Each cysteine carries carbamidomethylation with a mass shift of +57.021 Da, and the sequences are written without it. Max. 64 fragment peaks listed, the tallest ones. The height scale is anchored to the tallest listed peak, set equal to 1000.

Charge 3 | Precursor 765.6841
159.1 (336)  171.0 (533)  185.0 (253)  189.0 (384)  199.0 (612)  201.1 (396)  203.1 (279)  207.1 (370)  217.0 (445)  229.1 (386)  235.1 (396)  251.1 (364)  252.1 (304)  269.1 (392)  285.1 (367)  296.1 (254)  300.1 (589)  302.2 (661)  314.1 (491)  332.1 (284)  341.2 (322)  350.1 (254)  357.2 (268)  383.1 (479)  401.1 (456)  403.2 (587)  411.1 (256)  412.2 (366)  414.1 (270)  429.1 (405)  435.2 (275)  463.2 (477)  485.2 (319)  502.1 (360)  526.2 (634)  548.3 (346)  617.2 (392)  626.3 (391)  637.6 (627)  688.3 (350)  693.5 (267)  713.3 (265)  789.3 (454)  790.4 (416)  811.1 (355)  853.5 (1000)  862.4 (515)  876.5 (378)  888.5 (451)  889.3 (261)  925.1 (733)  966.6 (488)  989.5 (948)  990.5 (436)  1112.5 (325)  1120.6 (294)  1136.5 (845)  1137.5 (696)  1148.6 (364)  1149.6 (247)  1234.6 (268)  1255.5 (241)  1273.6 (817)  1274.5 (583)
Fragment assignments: y2 302.2; y3 403.2; y6 688.3; y8 888.5; y9 989.5; y10 1136.5; y11 1273.6; y11 2+ 637.6; y12 3+ 463.2; y14 2+ 811.1; y15 2+ 876.5; y16 2+ 925.1; y16 3+ 617.2; b2 217.0; b3 332.1; b2-H2O 199.0; b3-H2O 314.1; b4-H2O 429.1; b5-H2O 526.2; a2 189.0; y8 isotope 889.3; y9 isotope 990.5; y10 isotope 1137.5; y11 isotope 1274.5
Top hit: ESDDPMAYIHFTAEGEVTFK(+8) (0.99)
Modifications: a heavy SILAC label on K20 | Molecular formula: C96[13C]6H147N21[15N]2O35S | Calculated mass: 2294.0293 Da | Error: +0.5 ppm | Cleavages seen: 13 of 19 | Source protein: Endoplasmin (HSP90B1, P14625) | Location: 365-384 | Order not shown by the fragments: E1-S2, A7-Y8, A13-E14, G15-V17, F19-K20

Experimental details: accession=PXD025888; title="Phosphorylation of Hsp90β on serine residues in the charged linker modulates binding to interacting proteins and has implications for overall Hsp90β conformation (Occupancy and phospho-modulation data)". Taxon: Homo sapiens. These spectra were measured on Orbitrap Fusion. The fragment scans are low resolution (about ±0.5 m/z).